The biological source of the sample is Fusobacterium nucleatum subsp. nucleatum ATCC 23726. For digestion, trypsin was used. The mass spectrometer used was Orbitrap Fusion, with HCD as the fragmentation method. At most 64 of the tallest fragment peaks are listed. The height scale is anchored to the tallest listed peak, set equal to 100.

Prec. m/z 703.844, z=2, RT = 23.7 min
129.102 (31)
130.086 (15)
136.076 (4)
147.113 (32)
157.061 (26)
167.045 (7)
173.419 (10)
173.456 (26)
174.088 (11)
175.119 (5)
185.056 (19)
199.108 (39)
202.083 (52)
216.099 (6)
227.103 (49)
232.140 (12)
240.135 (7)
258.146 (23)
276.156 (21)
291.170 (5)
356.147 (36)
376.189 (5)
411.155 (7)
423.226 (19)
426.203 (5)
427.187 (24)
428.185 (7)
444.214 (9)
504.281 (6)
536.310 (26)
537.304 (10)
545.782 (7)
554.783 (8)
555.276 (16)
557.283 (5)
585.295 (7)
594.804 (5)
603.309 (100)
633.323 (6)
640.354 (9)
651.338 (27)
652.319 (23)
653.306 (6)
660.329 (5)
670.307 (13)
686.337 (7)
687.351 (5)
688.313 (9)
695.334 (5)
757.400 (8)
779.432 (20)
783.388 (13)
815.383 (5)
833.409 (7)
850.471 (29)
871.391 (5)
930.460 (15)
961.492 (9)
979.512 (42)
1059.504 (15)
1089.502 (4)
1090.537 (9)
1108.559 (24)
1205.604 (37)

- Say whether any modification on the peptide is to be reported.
  No, none to report.

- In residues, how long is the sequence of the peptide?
  It contains 12 residues.

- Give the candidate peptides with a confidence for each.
  SNPEEAKDLFEK
Probability: 99%

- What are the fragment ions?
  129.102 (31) y1-H2O
130.086 (15) y1-NH3
136.076 (4) ?
147.113 (32) y1
157.061 (26) ?
167.045 (7) ?
173.419 (10) ?
173.456 (26) ?
174.088 (11) a2
175.119 (5) ?
185.056 (19) b2-NH3
199.108 (39) internal PE-CO
202.083 (52) b2
216.099 (6) ?
227.103 (49) internal PE
232.140 (12) ?
240.135 (7) ?
258.146 (23) y2-H2O
276.156 (21) y2
291.170 (5) ?
356.147 (36) internal PEE
376.189 (5) internal DLF
411.155 (7) b4-NH3
423.226 (19) y3
426.203 (5) ?
427.187 (24) b8-H2O^2+
428.185 (7) ?
444.214 (9) internal EAKD
504.281 (6) internal KDLF
536.310 (26) y4
537.304 (10) ?
545.782 (7) y9-H2O^2+
554.783 (8) y9^2+
555.276 (16) internal PEEAK
557.283 (5) ?
585.295 (7) ?
594.804 (5) ?
603.309 (100) y10^2+
633.323 (6) y5-H2O
640.354 (9) ?
651.338 (27) y5
652.319 (23) ?
653.306 (6) ?
660.329 (5) y11^2+
670.307 (13) internal PEEAKD
686.337 (7) ?
687.351 (5) ?
688.313 (9) ?
695.334 (5) precursor-NH3^2+
757.400 (8) ?
779.432 (20) y6
783.388 (13) ?
815.383 (5) ?
833.409 (7) ?
850.471 (29) y7
871.391 (5) b8
930.460 (15) ?
961.492 (9) ?
979.512 (42) y8
1059.504 (15) ?
1089.502 (4) ?
1090.537 (9) y9-H2O
1108.559 (24) y9
1205.604 (37) y10

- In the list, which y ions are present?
  y1, y2, y3, y4, y5, y6, y7, y8, y9, y10 and y11.